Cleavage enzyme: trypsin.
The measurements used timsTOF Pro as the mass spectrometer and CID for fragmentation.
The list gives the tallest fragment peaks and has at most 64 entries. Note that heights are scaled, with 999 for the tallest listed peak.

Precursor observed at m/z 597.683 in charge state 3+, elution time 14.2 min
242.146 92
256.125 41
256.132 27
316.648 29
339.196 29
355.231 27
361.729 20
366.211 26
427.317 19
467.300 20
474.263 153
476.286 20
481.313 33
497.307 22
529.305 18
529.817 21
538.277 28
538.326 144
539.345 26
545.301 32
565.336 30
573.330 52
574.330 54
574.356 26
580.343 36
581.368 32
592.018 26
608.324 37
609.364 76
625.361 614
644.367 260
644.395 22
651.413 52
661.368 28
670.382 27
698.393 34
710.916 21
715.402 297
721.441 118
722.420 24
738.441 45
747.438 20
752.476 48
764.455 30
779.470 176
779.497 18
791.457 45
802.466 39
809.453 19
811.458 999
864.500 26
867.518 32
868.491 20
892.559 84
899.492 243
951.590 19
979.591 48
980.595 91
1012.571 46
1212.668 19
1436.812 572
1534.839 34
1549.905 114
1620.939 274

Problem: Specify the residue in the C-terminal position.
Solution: R = arginine.

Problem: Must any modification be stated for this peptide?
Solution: No, none to report.

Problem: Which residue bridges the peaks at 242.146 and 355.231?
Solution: The step is 113.085; leucine or isoleucine (L/I) has residue mass 113.084 and matches it.

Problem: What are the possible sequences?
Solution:
- GIALPKAQLSPAAVEIGR	99%

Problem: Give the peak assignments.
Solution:
242.146 b3
256.125 internal SPA
355.231 b4
474.263 y4
529.817 b11-H2O 2+
565.336 b12-H2O 2+
573.330 y5
625.361 internal PKAQLS
644.367 y6
651.413 b7
661.368 y13-H2O 2+
670.382 y13 2+
715.402 y7
779.470 b8
802.466 y16-NH3 2+
867.518 y17 2+
892.559 b9
899.492 y9
951.590 a10
979.591 b10
1012.571 y10
1436.812 y14
1549.905 y15
1620.939 y16

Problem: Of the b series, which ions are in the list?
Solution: b3, b4, b7, b8, b9 and b10.

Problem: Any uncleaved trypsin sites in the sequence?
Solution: 1 altogether: after K6.

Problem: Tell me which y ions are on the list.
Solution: y4, y5, y6, y7, y9, y10, y13, y14, y15, y16 and y17.